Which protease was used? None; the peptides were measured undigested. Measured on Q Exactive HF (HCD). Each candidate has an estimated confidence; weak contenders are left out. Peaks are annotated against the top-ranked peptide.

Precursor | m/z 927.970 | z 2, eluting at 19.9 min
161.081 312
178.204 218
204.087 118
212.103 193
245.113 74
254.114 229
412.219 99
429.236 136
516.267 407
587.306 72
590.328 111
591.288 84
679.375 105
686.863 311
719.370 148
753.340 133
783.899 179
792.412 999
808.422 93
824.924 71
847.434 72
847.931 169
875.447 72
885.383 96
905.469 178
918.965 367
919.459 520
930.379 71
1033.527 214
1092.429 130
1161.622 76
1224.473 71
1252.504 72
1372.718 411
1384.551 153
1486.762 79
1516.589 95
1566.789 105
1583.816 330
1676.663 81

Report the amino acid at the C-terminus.
Serine, i.e. S.

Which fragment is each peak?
{"590.328": "y5", "719.370": "y6", "905.469": "y8", "1033.527": "y9", "1161.622": "y10", "1372.718": "y12", "686.863": "y12^2", "1486.762": "y13", "1583.816": "y14", "792.412": "y14^2", "824.924": "b14^2", "875.447": "b15^2", "1566.789": "y14-NH3", "783.899": "y14-NH3^2", "847.434": "y15-H2O^2", "847.931": "y15-NH3^2", "254.114": "b2-H2O", "918.965": "precursor-H2O^2", "919.459": "precursor-NH3^2", "212.103": "internal-PN", "429.236": "internal-SVEL"}

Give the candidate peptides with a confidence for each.
  [Acetyl]-TQPNPNKQSVELNRTS (confidence 99%)

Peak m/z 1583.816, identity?
The peak at m/z 1583.816 is y14: the last 14 residues (PNPNKQSVELNRTS), charge 1+.

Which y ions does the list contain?
y5, y6, y8, y9, y10, y12, y13 and y14.

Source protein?
Photosystem II reaction center protein L (psbL, Q6YXL7), residues 2 to 17.